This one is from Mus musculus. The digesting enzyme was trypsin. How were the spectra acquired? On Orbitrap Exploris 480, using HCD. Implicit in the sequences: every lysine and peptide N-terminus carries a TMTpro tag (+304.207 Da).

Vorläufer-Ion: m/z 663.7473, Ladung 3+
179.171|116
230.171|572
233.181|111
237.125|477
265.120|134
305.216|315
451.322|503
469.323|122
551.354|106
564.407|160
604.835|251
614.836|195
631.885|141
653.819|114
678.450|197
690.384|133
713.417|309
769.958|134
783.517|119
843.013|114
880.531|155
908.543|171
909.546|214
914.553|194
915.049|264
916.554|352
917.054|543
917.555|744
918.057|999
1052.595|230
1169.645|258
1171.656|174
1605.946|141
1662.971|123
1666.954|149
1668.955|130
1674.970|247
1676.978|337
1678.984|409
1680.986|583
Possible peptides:
- SKIGSTENLK | very strong, 99%
PTMs: only the fixed ones | Calculated mass: 1988.2088 Da | Mass error: +5.7 ppm | Explained intensity: 20% | Bond coverage: 5 of 9 | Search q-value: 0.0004 | Organism: Mus musculus | Order taken from the database: S1-I3, G4-S5, T6-E7
Annotation: 451.322: y1; 305.216: whole tag; 713.417: b8 2+; 1052.595: y7; 678.450: y3; 908.543: y5; 564.407: y2; 769.958: b9 2+; 469.323: b3 2+